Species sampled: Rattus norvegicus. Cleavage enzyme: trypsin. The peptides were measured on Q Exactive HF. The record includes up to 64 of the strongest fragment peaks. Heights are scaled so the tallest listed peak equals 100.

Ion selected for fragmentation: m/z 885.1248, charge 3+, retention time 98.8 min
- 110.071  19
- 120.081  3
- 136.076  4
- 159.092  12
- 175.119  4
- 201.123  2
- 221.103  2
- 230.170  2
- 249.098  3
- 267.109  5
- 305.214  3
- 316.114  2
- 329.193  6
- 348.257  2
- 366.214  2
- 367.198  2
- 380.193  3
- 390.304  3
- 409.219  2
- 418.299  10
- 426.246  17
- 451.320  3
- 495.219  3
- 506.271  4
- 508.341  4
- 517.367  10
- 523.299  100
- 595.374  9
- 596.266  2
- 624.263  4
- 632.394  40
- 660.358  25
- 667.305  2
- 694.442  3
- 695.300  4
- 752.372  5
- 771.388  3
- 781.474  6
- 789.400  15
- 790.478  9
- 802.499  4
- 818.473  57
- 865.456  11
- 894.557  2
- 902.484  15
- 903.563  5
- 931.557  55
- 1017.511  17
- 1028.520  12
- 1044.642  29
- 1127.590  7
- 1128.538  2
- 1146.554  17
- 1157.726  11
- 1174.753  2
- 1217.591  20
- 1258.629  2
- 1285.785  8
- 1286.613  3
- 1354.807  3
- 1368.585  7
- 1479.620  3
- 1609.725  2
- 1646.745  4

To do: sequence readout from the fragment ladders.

The precursor ion at m/z 885.1248 carries charge 3+, so its neutral mass is 2652.353 Da.

y ions in order from the C-terminus, measured from water plus a proton (19.018):
y1 175.119: +156.101 = R
y3 329.193: +154.074 = maybe G + P; order not shown
y4 426.246: +97.053 = P
y5 523.299: +97.053 = P
y6 660.358: +137.059 = H
y7 789.400: +129.042 = E
y8 902.484: +113.084 = L/I
y9 1017.511: +115.027 = D
y10 1146.554: +129.043 = E
y11 1217.591: +71.037 = A
y12 1368.585: +150.994 = C(+47.98)
y14 1609.725: +241.140 = maybe L/I + Q; order not shown
Spacing between the final y ion and MH+: 1043.63 = a gap, not read here

Series: b; read from: N-terminus; start: a proton (1.007):
b1 418.299: +417.292 = L/I with the terminal +304.21
b2 517.367: +99.068 = V
b3 632.394: +115.027 = D
b4 818.473: +186.079 = W
b5 931.557: +113.084 = L/I
b6 1044.642: +113.085 = L/I
b7 1157.726: +113.084 = L/I
b8 1285.785: +128.059 = Q

The steps fix (tmtpro)-LVDWLLLQC(triox)AEDLEHPP[gap 154.074]R, where a mass stands for residues that they leave open. I and L are not distinguished.

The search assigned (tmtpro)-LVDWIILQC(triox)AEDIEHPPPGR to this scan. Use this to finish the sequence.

PG accounts for the 154.074 gap (calc. 154.074).
Its calculated mass is 2652.354 Da, and the precursor gives 2652.353.

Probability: 90%
Labelled peaks:
110.071,imm(H)
159.092,imm(W)
175.119,y1
249.098,EH-18 internal
267.109,EH internal
305.214,whole tag
316.114,AED internal
329.193,y3
380.193,IEH internal
390.304,a1
409.219,y4-17
418.299,b1
426.246,y4
495.219,DIEH internal
506.271,y5-17
517.367,b2
523.299,y5
632.394,b3
660.358,y6
771.388,y7-18
789.400,y7
790.478,a4
818.473,b4
902.484,y8
903.563,a5
931.557,b5
1017.511,y9
1044.642,b6
1128.538,y10-18
1146.554,y10
1157.726,b7
1217.591,y11
1285.785,b8
1368.585,y12
1479.620,y13-17
1609.725,y14